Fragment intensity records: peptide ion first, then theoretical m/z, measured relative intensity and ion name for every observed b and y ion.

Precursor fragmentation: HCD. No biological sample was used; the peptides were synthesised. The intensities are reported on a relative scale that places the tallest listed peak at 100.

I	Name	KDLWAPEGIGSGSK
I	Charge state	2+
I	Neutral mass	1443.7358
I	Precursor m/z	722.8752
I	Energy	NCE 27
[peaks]
(147.113, 4.1) [y1]
(234.145, 2.0) [y2]
(244.129, 14.3) [b2]
(291.166, 4.1) [y3]
(357.213, 16.3) [b3]
(378.198, 4.1) [y4]
(435.220, 12.2) [y5]
(543.293, 14.3) [b4]
(548.304, 2.0) [y6]
(605.325, 12.2) [y7]
(614.330, 34.7) [b5]
(734.368, 4.1) [y8]
(831.421, 100.0) [y9]
(840.425, 2.0) [b7]
(902.458, 51.0) [y10]
(1010.531, 4.1) [b9]
(1088.537, 22.4) [y11]
(1201.621, 10.2) [y12]
(1298.638, 2.0) [b13]
(1316.648, 14.3) [y13]
//

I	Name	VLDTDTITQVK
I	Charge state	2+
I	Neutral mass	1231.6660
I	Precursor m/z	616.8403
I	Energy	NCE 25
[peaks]
(147.113, 4.0) [y1]
(213.160, 40.0) [b2]
(246.181, 4.0) [y2]
(328.187, 13.0) [b3]
(374.240, 3.0) [y3]
(429.234, 4.0) [b4]
(475.287, 12.0) [y4]
(544.261, 3.0) [b5]
(567.306, 6.0) [y10(2+)]
(588.372, 6.0) [y5]
(645.309, 3.0) [b6]
(689.419, 12.0) [y6]
(758.393, 2.0) [b7]
(804.446, 15.0) [y7]
(905.494, 23.0) [y8]
(1020.521, 100.0) [y9]
(1133.605, 11.0) [y10]
//

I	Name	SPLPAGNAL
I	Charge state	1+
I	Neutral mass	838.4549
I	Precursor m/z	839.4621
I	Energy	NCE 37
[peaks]
(132.102, 4.0) [y1]
(185.092, 74.0) [b2]
(203.139, 20.0) [y2]
(298.176, 36.0) [b3]
(317.182, 4.0) [y3]
(374.203, 6.0) [y4]
(395.229, 18.0) [b4]
(445.241, 5.0) [y5]
(466.266, 5.0) [b5]
(523.287, 4.0) [b6]
(542.293, 100.0) [y6]
(637.330, 3.0) [b7]
(655.377, 4.0) [y7]
(708.367, 4.0) [b8]
//

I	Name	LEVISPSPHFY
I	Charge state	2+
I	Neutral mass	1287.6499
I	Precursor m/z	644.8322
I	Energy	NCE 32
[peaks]
(182.081, 2.0) [y1]
(243.134, 100.0) [b2]
(329.150, 2.0) [y2]
(342.202, 39.0) [b3]
(374.177, 4.0) [y6(2+)]
(417.693, 3.0) [y7(2+)]
(455.286, 2.0) [b4]
(466.208, 11.0) [y3]
(542.318, 2.0) [b5]
(563.261, 36.0) [y4]
(650.293, 6.0) [y5]
(747.346, 36.0) [y6]
(834.378, 49.0) [y7]
(947.462, 20.0) [y8]
(1046.531, 17.0) [y9]
(1175.573, 2.0) [y10]
//